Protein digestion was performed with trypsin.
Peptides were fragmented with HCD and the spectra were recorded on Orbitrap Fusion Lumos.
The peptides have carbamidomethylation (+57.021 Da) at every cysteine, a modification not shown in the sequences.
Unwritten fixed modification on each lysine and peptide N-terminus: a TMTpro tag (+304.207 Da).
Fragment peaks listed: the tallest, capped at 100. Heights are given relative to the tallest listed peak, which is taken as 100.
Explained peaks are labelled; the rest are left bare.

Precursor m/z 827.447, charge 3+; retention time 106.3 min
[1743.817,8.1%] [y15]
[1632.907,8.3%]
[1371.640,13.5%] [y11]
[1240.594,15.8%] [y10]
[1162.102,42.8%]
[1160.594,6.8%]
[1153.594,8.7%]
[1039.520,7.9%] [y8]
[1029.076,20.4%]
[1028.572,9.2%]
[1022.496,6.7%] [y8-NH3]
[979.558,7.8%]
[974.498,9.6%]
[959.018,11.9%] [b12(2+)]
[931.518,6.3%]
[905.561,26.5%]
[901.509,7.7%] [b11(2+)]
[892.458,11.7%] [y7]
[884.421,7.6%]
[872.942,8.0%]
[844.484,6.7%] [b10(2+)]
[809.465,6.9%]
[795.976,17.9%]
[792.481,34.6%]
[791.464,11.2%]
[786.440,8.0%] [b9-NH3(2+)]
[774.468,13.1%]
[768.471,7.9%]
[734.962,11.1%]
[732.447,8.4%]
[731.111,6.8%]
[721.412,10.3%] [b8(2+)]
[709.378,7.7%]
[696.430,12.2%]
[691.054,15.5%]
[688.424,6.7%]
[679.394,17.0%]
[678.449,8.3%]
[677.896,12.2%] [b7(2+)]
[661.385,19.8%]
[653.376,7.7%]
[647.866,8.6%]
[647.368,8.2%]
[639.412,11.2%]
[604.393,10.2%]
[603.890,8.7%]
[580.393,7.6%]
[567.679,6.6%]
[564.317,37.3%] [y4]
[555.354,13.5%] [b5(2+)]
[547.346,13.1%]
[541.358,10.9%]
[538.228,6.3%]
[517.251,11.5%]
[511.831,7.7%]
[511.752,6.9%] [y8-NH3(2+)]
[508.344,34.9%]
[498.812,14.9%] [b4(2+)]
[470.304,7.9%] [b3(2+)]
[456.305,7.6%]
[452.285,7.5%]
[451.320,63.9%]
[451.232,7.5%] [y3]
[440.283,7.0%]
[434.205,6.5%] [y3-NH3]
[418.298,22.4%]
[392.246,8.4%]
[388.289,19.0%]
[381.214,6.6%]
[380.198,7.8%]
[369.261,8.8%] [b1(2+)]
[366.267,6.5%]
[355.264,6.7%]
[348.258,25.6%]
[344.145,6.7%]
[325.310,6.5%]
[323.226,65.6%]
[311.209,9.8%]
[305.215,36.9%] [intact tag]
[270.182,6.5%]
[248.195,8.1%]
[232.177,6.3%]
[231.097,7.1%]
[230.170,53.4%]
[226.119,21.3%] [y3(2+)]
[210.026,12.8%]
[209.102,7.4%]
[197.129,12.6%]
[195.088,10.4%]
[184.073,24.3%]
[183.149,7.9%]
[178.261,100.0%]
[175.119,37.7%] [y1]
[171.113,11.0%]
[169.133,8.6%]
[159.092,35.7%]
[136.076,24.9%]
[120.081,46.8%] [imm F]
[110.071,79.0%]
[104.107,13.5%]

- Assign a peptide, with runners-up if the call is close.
    KAMGIMNSFVNDIFER, probability 99%

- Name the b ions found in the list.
  b1, b3, b4, b5, b7, b8, b10, b11 and b12.